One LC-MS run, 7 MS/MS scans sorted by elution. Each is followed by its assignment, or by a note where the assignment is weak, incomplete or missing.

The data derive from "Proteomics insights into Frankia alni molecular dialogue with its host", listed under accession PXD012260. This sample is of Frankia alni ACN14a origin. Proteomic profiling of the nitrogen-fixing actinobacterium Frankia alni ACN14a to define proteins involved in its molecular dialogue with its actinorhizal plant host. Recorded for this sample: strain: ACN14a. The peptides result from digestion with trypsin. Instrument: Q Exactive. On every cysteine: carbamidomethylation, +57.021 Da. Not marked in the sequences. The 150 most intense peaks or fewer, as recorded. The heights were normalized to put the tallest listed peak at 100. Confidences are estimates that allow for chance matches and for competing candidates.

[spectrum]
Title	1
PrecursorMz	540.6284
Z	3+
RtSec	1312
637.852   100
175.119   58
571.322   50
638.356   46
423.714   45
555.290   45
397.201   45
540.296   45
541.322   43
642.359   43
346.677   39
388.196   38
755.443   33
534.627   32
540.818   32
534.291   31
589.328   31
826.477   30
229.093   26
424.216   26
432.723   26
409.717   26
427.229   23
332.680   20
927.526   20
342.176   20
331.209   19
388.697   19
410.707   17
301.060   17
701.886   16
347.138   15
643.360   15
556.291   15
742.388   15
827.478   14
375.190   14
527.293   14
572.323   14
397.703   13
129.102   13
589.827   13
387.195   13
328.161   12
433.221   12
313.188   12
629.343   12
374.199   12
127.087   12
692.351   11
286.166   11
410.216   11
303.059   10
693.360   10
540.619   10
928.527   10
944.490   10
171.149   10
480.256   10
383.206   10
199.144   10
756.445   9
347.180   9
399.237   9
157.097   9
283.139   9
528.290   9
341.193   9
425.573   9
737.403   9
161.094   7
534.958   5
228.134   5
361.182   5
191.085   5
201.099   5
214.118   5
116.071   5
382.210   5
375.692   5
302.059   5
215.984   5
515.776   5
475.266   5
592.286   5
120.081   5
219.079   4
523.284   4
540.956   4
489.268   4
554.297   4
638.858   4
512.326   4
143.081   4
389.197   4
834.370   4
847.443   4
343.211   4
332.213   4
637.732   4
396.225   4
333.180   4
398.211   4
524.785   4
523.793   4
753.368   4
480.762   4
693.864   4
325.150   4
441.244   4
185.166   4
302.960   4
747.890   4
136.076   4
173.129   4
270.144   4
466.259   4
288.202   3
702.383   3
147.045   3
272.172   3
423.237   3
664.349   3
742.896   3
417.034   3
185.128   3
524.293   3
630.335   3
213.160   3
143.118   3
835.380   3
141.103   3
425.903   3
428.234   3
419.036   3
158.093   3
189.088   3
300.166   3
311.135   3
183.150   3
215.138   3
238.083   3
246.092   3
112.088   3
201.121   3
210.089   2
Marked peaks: imm. R-NH3 (112.088) | y1-NH3 (158.093) | y1 (175.119) | int AI (185.128) | y5^2+ (286.166) | b6^2+ (346.677) | b6^2+ isotope (347.180) | y3 (361.182) | b3 (387.195) | b7-H2O^2+ (388.196) | b7-H2O^2+ isotope (388.697) | b7-H2O^2+ 2nd isotope (389.197) | b7^2+ (397.201) | b7^2+ isotope (397.703) | int HTAI (423.237) | b8-H2O^2+ (423.714) | b8-H2O^2+ isotope (424.216) | b8^2+ (432.723) | b8^2+ isotope (433.221) | b9-H2O^2+ (480.256) | b9-H2O^2+ isotope (480.762) | b9^2+ (489.268) | b10-H2O^2+ (515.776) | y10-H2O^2+ (523.793) | y10-H2O^2+ isotope (524.293) | b10^2+ (524.785) | a5 (527.293) | parent-H2O^3+ (534.291) | parent-H2O^3+ isotope (534.627) | parent-H2O^3+ 2nd isotope (534.958) | parent^3+ (540.296) | y5-NH3 (554.297) | b5 (555.290) | b5 isotope (556.291) | y5 (571.322) | y5 isotope (572.323) | y6 (642.359) | y6 isotope (643.360) | a6 (664.349) | b6 (692.351) | b6 isotope (693.360) | y7 (755.443) | y7 isotope (756.445) | y8 (826.477) | y8 isotope (827.478) | y9 (927.526) | y9 isotope (928.527)
Possible identities: {"RTEPAHTAIAPLADR via the M+1 peak": "99%"}
Theoretical neutral mass: 1617.8587 Da

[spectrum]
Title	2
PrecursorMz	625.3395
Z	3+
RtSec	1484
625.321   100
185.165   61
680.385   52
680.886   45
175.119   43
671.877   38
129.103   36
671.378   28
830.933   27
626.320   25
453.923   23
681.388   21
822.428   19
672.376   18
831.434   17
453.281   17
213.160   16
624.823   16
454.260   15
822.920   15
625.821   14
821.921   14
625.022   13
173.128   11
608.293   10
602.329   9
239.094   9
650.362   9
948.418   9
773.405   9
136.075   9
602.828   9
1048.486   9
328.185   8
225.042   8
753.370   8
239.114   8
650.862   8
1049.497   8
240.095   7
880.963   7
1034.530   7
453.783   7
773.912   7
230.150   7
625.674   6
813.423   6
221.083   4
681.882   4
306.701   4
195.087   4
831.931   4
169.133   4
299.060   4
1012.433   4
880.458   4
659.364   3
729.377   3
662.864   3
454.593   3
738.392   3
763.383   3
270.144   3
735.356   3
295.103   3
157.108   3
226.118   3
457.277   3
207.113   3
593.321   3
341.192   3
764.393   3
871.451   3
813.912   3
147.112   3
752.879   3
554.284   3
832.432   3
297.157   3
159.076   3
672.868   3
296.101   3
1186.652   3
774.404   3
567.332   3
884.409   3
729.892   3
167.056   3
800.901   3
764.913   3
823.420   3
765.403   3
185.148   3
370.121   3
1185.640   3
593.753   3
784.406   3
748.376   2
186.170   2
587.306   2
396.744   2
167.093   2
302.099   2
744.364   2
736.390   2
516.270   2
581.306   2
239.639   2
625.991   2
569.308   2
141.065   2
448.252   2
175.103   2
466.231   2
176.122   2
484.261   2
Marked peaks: y1-H2O (157.108) | y1 (175.119) | y1 isotope (176.122) | a2 (185.165) | a2 isotope (186.170) | b2 (213.160) | int DAD (302.099) | y5^2+ (306.701) | b3 (328.185) | y7^2+ (453.281) | y7^2+ isotope (453.783) | y14^3+ (554.284) | y9^2+ (567.332) | y11-H2O^2+ (671.378) | y11-NH3^2+ (671.877) | y11-NH3^2+ isotope (672.376) | y11^2+ (680.385) | y11^2+ isotope (680.886) | y11^2+ 2nd isotope (681.388) | y12-NH3^2+ (729.377) | int PELDRH (748.376) | b14-NH3^2+ (763.383) | y13-NH3^2+ (764.913) | y13^2+ (773.405) | y13^2+ isotope (773.912) | y14-H2O^2+ (821.921) | y14-NH3^2+ (822.428) | y14^2+ (830.933) | y14^2+ isotope (831.434) | y14^2+ 2nd isotope (831.931) | y14^2+ 3rd isotope (832.432) | y15-H2O^2+ (871.451) | y15^2+ (880.458) | y15^2+ isotope (880.963)
Possible identities: {"LVDADPELDRHPALRR via the M+1 peak": "99%"}
Theoretical neutral mass: 1871.9966 Da

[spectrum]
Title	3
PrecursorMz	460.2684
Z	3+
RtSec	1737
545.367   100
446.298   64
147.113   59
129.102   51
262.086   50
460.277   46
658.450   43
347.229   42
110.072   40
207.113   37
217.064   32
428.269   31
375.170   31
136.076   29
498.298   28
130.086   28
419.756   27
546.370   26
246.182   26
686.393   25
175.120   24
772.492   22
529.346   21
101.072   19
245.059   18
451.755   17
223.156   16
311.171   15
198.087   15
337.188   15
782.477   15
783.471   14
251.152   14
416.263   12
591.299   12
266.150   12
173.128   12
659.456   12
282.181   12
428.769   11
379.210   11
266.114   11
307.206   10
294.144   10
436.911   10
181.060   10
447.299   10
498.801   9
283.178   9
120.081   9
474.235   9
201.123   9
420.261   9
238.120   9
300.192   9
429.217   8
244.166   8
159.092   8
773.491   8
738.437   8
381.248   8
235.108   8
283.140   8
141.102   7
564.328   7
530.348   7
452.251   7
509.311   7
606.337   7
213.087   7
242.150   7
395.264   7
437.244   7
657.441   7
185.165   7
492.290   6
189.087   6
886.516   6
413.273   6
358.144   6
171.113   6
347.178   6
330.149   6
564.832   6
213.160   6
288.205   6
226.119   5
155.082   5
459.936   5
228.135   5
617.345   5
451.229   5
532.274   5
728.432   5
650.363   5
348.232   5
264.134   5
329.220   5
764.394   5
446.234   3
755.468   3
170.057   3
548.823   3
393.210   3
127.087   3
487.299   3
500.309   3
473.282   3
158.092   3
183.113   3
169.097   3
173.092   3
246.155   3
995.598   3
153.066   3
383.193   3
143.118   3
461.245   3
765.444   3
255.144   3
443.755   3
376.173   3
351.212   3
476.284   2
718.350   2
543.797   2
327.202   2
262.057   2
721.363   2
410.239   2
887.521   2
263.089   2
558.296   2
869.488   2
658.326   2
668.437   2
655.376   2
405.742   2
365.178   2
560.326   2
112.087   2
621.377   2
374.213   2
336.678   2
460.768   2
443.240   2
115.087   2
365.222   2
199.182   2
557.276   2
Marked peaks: imm. Q (101.072) | imm. H (110.072) | imm. R-NH3 (112.087) | y1-NH3 (158.092) | y1 (175.120) | a2 (223.156) | b2 (251.152) | y2 (288.205) | y5^2+ (329.220) | b4 (379.210) | y3 (416.263) | y7^2+ (443.755) | parent^3+ (459.936) | b5 (492.290) | y8^2+ (500.309) | y4 (529.346) | y4 isotope (530.348) | y10^2+ (564.328) | y10^2+ isotope (564.832) | b6 (606.337) | y5 (657.441) | y5 isotope (658.450) | y5 2nd isotope (659.456) | b7 (721.363) | y7-NH3 (869.488) | y7 (886.516) | y7 isotope (887.521)
Possible identities: {"HLGAINDKLQLR via the M+1 peak": "90%"}
Theoretical neutral mass: 1376.7888 Da

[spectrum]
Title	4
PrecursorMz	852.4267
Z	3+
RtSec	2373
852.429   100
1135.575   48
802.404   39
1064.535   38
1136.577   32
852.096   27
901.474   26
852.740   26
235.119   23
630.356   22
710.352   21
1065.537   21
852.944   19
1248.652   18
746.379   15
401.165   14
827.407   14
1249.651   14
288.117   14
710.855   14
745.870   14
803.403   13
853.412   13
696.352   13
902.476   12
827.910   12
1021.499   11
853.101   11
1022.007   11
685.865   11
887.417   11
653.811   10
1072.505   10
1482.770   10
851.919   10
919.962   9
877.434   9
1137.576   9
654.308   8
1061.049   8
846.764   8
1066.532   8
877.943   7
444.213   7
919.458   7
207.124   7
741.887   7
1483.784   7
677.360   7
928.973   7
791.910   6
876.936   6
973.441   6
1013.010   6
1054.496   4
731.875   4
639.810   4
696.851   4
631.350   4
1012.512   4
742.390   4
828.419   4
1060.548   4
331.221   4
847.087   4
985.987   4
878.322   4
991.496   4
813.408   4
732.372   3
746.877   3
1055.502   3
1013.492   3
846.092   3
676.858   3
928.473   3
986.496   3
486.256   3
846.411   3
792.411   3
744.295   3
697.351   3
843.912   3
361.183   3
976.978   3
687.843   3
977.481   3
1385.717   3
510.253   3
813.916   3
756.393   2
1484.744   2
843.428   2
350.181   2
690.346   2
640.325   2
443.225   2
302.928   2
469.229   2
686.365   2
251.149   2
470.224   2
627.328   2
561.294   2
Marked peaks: int PH-CO (207.124) | int PH (235.119) | int HL (251.149) | b3 (288.117) | y3 (361.183) | y4-NH3 (443.225) | y6 (630.356) | b12^2+ (653.811) | b12^2+ isotope (654.308) | b13^2+ (710.352) | b13^2+ isotope (710.855) | y14^2+ (741.887) | y14^2+ isotope (742.390) | b7 (744.295) | b14^2+ (745.870) | y21^3+ (756.393) | y8 (802.404) | y8 isotope (803.403) | b15^2+ (827.407) | b15^2+ isotope (827.910) | parent-H2O^3+ (846.092) | parent-NH3^3+ (846.411) | parent^3+ (852.096) | parent^3+ isotope (852.429) | b16^2+ (876.936) | b16^2+ isotope (877.434) | b16^2+ 2nd isotope (877.943) | y9 (901.474) | y9 isotope (902.476) | b9 (973.441) | b10-H2O (1054.496) | b10-H2O isotope (1055.502) | y20^2+ (1060.548) | y20^2+ isotope (1061.049) | y10 (1064.535) | y10 isotope (1065.537) | y10 2nd isotope (1066.532) | b10 (1072.505) | y11 (1135.575) | y11 isotope (1136.577) | y11 2nd isotope (1137.576) | y12 (1248.652) | y12 isotope (1249.651) | y13 (1385.717) | y14 (1482.770) | y14 isotope (1483.784)
Possible identities: {"SAEFGDHTKVPHLAYVGDAVVGER via the M+1 peak": "99%"}
Theoretical neutral mass: 2553.2612 Da

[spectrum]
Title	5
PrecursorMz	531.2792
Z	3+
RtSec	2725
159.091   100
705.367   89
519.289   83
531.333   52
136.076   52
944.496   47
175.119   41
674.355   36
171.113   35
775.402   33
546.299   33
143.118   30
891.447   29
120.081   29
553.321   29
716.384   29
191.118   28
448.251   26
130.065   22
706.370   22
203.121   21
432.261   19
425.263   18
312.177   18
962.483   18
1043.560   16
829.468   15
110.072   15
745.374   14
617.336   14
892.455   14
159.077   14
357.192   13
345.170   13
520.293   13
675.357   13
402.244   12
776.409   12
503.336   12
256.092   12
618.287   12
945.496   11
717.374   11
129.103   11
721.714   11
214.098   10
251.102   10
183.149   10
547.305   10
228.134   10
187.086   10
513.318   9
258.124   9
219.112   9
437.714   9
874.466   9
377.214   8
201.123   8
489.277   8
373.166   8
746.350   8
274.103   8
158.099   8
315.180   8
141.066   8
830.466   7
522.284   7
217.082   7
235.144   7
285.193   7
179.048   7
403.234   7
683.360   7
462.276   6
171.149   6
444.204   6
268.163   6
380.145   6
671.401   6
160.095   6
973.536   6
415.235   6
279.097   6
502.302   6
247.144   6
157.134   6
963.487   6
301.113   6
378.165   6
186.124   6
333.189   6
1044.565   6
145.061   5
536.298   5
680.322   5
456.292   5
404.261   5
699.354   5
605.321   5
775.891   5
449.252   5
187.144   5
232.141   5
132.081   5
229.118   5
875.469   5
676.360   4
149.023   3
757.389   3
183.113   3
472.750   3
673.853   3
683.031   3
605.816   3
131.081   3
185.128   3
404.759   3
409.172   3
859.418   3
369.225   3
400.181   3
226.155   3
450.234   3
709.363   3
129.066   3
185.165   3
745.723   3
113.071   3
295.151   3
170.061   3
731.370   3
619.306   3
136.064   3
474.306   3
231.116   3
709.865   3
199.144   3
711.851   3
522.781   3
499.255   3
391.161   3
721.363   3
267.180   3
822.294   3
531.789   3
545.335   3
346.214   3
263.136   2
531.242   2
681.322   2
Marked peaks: imm. F (120.081) | y1 (175.119) | a2 (191.118) | b2 (219.112) | y2 (232.141) | b4 (391.161) | y4 (402.244) | y5 (489.277) | y6 (546.299) | y6 isotope (547.305) | y7 (617.336) | b7 (618.287) | y8 (674.355) | y8 isotope (675.357) | y8 2nd isotope (676.360) | b8-H2O (699.354) | y9-H2O (757.389) | y9 (775.402) | y9 isotope (776.409) | y10 (874.466) | y10 isotope (875.469) | y11 (973.536)
Possible identities: {"AFDGAGVVVTGAGSGLGR via the M+1 peak": "99%"}
Theoretical neutral mass: 1589.8162 Da

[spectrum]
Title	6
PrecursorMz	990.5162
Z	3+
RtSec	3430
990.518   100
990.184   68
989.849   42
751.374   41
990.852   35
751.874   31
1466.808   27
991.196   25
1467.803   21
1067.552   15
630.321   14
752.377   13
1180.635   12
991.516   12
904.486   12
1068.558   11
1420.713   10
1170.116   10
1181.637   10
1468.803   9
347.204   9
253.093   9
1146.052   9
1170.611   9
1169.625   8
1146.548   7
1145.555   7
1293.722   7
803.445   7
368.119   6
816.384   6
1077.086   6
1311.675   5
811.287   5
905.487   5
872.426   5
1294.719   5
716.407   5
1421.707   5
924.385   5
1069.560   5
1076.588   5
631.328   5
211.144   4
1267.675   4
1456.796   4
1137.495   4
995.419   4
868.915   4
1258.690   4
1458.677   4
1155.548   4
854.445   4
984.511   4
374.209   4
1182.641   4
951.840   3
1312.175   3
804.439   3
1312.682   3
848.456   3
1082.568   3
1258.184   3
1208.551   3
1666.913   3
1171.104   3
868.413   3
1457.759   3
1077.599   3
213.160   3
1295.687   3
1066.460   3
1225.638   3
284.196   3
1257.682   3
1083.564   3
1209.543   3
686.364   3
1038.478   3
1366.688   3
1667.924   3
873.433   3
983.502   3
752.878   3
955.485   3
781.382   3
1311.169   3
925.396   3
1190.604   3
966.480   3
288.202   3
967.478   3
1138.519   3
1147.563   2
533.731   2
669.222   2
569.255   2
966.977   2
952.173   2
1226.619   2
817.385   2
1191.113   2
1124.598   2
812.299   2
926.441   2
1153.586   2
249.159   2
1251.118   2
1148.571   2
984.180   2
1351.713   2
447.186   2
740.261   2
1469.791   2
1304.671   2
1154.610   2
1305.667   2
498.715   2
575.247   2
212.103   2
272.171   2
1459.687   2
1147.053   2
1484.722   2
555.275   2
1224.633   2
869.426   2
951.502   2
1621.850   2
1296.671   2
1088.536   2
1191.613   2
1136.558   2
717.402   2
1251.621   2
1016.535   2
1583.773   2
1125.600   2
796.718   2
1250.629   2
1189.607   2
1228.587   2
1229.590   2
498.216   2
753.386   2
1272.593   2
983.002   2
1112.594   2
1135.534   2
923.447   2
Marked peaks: int IAV (284.196) | y3 (347.204) | y6 (630.321) | y6 isotope (631.328) | int PLRFGD (686.364) | y14^2+ (751.374) | y14^2+ isotope (751.874) | y14^2+ 2nd isotope (752.377) | y14^2+ 3rd isotope (752.878) | y8 (816.384) | y8 isotope (817.385) | y27^3+ (951.502) | y27^3+ isotope (951.840) | y27^3+ 2nd isotope (952.173) | b9 (955.485) | parent-NH3^3+ (984.180) | parent-NH3^3+ isotope (984.511) | parent^3+ (989.849) | parent^3+ isotope (990.184) | parent^3+ 2nd isotope (990.518) | parent^3+ 3rd isotope (990.852) | b20^2+ (1076.588) | b20^2+ isotope (1077.086) | y21-H2O^2+ (1124.598) | b22^2+ (1169.625) | b22^2+ isotope (1170.116) | b22^2+ 2nd isotope (1170.611) | b22^2+ 3rd isotope (1171.104) | y25-H2O^2+ (1304.671) | b25^2+ (1311.169) | b25^2+ isotope (1311.675) | b25^2+ 2nd isotope (1312.175) | b25^2+ 3rd isotope (1312.682) | b14 (1466.808) | b14 isotope (1467.803) | b14 2nd isotope (1468.803) | y14-NH3 (1484.722)
Possible identities: {"DILTMGARPIAVLDPLRFGDADAPDTAR via the M+2 peak": "60%"}

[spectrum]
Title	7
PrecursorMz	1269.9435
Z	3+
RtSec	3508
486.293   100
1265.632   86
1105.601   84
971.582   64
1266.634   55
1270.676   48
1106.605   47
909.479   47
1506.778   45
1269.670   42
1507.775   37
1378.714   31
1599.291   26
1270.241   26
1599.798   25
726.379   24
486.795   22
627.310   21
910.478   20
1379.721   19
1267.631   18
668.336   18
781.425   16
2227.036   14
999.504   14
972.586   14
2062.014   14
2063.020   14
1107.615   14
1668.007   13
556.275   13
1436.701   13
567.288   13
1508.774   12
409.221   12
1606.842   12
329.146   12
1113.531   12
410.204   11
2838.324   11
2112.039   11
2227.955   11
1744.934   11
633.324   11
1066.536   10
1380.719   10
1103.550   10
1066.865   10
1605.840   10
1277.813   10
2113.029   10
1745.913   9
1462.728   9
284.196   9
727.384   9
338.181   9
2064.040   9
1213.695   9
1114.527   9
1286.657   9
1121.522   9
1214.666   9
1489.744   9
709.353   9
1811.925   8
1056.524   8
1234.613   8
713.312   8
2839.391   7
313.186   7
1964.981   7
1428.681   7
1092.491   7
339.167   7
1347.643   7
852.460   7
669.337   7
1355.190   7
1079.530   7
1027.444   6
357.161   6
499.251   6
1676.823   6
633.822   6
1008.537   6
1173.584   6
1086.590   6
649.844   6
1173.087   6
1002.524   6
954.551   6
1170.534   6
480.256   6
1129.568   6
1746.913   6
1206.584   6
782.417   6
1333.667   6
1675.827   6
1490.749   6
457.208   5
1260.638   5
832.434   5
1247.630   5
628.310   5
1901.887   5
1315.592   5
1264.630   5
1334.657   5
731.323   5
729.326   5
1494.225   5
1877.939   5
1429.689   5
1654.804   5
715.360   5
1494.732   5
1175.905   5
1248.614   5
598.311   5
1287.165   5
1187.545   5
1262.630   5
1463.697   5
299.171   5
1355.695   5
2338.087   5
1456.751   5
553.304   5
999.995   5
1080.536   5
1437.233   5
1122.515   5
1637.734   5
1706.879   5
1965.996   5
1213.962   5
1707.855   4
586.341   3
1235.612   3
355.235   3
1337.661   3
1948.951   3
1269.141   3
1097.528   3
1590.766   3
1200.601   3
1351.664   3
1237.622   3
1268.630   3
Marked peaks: int QVA (299.171) | b4 (329.146) | y2 (338.181) | int CPV (357.161) | y3 (409.221) | b5 (457.208) | y4 (480.256) | y11^2+ (553.304) | b6 (556.275) | y5 (567.288) | b7 (627.310) | b7 isotope (628.310) | y12^2+ (633.324) | y12^2+ isotope (633.822) | y6 (668.336) | y6 isotope (669.337) | b8-NH3 (709.353) | b8 (726.379) | b8 isotope (727.384) | int PFSSYF (729.326) | y7 (781.425) | y8 (852.460) | y9 (909.479) | y9 isotope (910.478) | y10 (1008.537) | y20^2+ (1056.524) | y11 (1105.601) | y11 isotope (1106.605) | y11 2nd isotope (1107.615) | b12 (1113.531) | b12 isotope (1114.527) | y12-H2O (1247.630) | y12-NH3 (1248.614) | y12 (1265.632) | y12 isotope (1266.634) | y12 2nd isotope (1267.631) | y12 3rd isotope (1268.630) | y13 (1378.714) | y13 isotope (1379.721) | y13 2nd isotope (1380.719) | y14-NH3 (1489.744) | y14-NH3 isotope (1490.749) | y14 (1506.778) | y14 isotope (1507.775) | y14 2nd isotope (1508.774) | y15 (1605.840) | y15 isotope (1606.842) | y16 (1706.879) | y18 (1877.939) | y19 (1964.981) | y19 isotope (1965.996) | y20 (2112.039) | y20 isotope (2113.029)
Possible identities: {"GAAEQVAVSDGQPFSSYFSGNTVQICPVGALTSAAYR via the M+2 peak": "98%"}
Theoretical neutral mass: 3804.8054 Da